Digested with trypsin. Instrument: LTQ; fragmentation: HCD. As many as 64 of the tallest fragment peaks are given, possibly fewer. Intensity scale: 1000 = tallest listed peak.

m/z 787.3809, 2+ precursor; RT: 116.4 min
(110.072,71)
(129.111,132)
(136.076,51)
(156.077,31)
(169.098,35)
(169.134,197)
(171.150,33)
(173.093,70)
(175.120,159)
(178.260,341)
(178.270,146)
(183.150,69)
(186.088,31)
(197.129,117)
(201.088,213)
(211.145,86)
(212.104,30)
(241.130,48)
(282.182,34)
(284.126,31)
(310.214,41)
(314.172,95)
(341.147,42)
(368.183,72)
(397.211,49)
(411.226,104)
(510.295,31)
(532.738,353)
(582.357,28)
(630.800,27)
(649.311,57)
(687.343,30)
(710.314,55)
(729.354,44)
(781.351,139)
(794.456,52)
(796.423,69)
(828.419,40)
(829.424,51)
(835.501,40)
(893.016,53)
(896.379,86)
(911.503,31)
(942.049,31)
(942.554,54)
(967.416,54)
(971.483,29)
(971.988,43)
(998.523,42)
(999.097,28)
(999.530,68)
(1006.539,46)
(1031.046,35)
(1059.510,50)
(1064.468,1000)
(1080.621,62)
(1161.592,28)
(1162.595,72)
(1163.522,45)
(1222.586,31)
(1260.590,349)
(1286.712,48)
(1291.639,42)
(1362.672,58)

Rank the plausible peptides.
AELPVPADAGESFDR
ID confidence: 99%

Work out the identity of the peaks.
1064.47 = y10, 532.74 = y10++, 1260.59 = y12, 201.09 = b2, 169.13 = int. PV-CO, 175.12 = y1, 781.35 = y7, 197.13 = int. PV, 411.23 = b4, 314.17 = b3, 211.15 = int. LP, 896.38 = y8, 173.09 = a2, 183.15 = int. LP-CO, 710.31 = y6, 967.42 = y9, 310.21 = int. LPV, 169.10 = int. PA, 510.30 = b5, 284.13 = int. PAD, 687.34 = y13++, 630.80 = y12++

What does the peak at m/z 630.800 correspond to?
At m/z 630.800: y12++, corresponding to the last 12 residues (PVPADAGESFDR), charge 2+.